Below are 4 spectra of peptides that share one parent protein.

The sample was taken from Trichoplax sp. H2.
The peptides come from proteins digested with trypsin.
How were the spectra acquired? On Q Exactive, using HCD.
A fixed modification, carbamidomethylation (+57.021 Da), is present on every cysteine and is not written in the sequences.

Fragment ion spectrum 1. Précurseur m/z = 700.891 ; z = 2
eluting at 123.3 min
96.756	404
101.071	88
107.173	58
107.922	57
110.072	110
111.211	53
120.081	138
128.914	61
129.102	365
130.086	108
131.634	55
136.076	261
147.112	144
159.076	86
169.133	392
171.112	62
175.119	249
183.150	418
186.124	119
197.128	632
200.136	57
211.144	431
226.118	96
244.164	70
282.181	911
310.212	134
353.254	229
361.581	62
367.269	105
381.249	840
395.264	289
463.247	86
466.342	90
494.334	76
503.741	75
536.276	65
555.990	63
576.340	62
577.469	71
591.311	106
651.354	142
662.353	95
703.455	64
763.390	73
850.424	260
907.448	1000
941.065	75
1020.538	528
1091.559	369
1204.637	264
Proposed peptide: VPLAIGSTAGATTNK (confident, 99%)
What each peak is:
m/z 129.102: y(1)-H2O
m/z 130.086: y(1)-NH3
m/z 147.112: y(1)
m/z 169.133: a(2)
m/z 171.112: internal IG
m/z 183.150: internal PL-CO
m/z 197.128: b(2)
m/z 211.144: internal PL
m/z 282.181: internal PLA
m/z 310.212: b(3)
m/z 353.254: a(4)
m/z 381.249: b(4)
m/z 395.264: internal PLAI
m/z 463.247: y(4)
m/z 494.334: b(5)
m/z 591.311: y(6)
m/z 651.354: y(14)^2+
m/z 662.353: y(7)
m/z 763.390: y(8)
m/z 850.424: y(9)
m/z 907.448: y(10)
m/z 1020.538: y(11)
m/z 1091.559: y(12)
m/z 1204.637: y(13)

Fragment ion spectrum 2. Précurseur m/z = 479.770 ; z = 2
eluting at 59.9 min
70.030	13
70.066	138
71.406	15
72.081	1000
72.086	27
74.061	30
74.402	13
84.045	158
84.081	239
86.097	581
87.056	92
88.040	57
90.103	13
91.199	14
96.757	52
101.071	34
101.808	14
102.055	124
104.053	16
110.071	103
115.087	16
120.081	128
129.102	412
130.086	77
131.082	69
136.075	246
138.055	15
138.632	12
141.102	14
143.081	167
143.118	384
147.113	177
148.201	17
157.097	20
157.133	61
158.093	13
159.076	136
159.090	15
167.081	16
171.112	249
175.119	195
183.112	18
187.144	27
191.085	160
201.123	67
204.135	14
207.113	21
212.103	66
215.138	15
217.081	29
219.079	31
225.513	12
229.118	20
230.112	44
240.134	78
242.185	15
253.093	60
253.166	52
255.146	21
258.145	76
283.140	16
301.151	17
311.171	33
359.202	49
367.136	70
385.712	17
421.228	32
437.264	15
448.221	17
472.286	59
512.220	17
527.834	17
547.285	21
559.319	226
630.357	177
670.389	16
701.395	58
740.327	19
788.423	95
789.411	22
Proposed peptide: VASAASISPR (confident, 99%)
What each peak is:
m/z 70.066: imm P
m/z 72.081: imm V
m/z 86.097: imm L/I
m/z 115.087: internal AA-CO
m/z 131.082: internal AS-CO
m/z 143.081: internal AA
m/z 143.118: a(2)
m/z 158.093: y(1)-NH3
m/z 159.076: internal AS
m/z 171.112: b(2)
m/z 175.119: y(1)
m/z 183.112: internal SI-H2O
m/z 201.123: internal SI
m/z 212.103: internal ASA-H2O
m/z 230.112: internal ASA
m/z 240.134: b(3)-H2O
m/z 255.146: y(2)-NH3
m/z 258.145: b(3)
m/z 301.151: internal ASAA
m/z 311.171: b(4)-H2O
m/z 359.202: y(3)
m/z 385.712: y(8)-H2O^2+
m/z 421.228: y(9)-H2O^2+
m/z 472.286: y(4)
m/z 559.319: y(5)
m/z 630.357: y(6)
m/z 701.395: y(7)
m/z 788.423: y(8)

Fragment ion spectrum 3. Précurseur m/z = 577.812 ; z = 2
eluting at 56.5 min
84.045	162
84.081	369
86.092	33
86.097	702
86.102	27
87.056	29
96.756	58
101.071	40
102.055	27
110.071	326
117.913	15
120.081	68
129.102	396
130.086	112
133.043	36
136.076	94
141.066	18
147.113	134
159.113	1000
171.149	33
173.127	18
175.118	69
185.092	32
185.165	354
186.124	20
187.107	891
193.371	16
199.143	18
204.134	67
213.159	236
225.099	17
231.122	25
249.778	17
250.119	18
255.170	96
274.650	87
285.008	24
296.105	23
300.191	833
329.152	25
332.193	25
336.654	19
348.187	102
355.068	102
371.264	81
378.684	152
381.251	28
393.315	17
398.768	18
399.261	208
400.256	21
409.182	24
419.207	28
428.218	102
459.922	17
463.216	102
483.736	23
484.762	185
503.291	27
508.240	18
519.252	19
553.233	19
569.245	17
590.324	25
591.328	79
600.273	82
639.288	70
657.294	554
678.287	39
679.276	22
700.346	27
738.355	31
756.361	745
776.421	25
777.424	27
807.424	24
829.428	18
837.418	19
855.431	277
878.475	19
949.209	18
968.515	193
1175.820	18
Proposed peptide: SVLVVGHDGSGK (confident, 99%)
What each peak is:
m/z 84.081: imm K-NH3
m/z 86.097: imm L/I
m/z 110.071: imm H
m/z 129.102: y(1)-H2O
m/z 130.086: y(1)-NH3
m/z 147.113: y(1)
m/z 159.113: a(2)
m/z 171.149: internal VV-CO
m/z 185.165: internal VL-CO
m/z 186.124: y(2)-H2O
m/z 187.107: b(2)
m/z 199.143: internal VV
m/z 204.134: y(2)
m/z 213.159: internal VL
m/z 300.191: b(3)
m/z 329.152: y(7)^2+
m/z 348.187: y(4)
m/z 371.264: a(4)
m/z 378.684: y(8)^2+
m/z 381.251: b(4)-H2O
m/z 399.261: b(4)
m/z 409.182: internal VGHD
m/z 428.218: y(9)^2+
m/z 463.216: y(5)
m/z 484.762: y(10)^2+
m/z 600.273: y(6)
m/z 639.288: y(7)-H2O
m/z 657.294: y(7)
m/z 738.355: y(8)-H2O
m/z 756.361: y(8)
m/z 837.418: y(9)-H2O
m/z 855.431: y(9)
m/z 968.515: y(10)

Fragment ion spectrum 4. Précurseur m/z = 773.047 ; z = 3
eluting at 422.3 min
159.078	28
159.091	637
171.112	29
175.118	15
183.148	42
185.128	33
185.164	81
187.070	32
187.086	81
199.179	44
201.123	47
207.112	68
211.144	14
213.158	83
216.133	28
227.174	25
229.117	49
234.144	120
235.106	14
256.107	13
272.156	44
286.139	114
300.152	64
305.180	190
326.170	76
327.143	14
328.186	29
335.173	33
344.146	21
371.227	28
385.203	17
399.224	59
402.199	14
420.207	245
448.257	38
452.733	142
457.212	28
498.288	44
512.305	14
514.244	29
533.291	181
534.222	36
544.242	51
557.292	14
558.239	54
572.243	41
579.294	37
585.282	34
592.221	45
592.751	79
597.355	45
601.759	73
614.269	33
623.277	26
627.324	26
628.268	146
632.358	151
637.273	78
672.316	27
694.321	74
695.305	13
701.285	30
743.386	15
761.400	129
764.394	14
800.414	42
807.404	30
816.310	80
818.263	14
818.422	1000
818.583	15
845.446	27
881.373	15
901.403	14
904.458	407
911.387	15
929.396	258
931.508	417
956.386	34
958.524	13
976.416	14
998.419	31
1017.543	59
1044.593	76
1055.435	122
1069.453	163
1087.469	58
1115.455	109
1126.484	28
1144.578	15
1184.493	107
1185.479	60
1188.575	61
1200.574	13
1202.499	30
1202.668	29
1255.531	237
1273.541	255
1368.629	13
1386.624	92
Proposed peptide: SFAEHEDLWSAILGEVLDASK (confident, 99%)
What each peak is:
m/z 159.091: imm W
m/z 171.112: internal LG
m/z 185.128: internal AI
m/z 185.164: internal VL-CO
m/z 187.070: internal GE
m/z 199.179: internal IL-CO
m/z 201.123: internal DL-CO
m/z 207.112: a(2)
m/z 213.158: internal VL
m/z 216.133: y(2)-H2O
m/z 227.174: internal IL
m/z 229.117: internal DL
m/z 234.144: y(2)
m/z 235.106: b(2)
m/z 286.139: internal GEV
m/z 300.152: internal LGE
m/z 305.180: y(3)
m/z 328.186: internal VLD
m/z 399.224: internal LGEV
m/z 402.199: y(4)-H2O
m/z 420.207: y(4)
m/z 533.291: y(5)
m/z 558.239: b(9)^2+
m/z 572.243: b(5)
m/z 592.751: b(10)-H2O^2+
m/z 601.759: b(10)^2+
m/z 628.268: b(11)-H2O^2+
m/z 632.358: y(6)
m/z 637.273: b(11)^2+
m/z 701.285: b(6)
m/z 743.386: y(7)-H2O
m/z 761.400: y(7)
m/z 800.414: y(8)-H2O
m/z 816.310: b(7)
m/z 818.422: y(8)
m/z 901.403: a(8)
m/z 911.387: b(8)-H2O
m/z 929.396: b(8)
m/z 931.508: y(9)
m/z 1044.593: y(10)
m/z 1184.493: b(10)-H2O
m/z 1202.499: b(10)
m/z 1255.531: b(11)-H2O
m/z 1273.541: b(11)
m/z 1386.624: b(12)

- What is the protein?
  Dynein light intermediate chain (TRIADDRAFT_52490, B3RIQ6, Trichoplax adhaerens).

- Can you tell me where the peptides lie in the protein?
  SFAEHEDLWSAILGEVLDASK (13-33), SVLVVGHDGSGK (41-52), VASAASISPR (355-364), VPLAIGSTAGATTNK (381-395).

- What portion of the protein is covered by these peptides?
  58 of 503 residues (12%).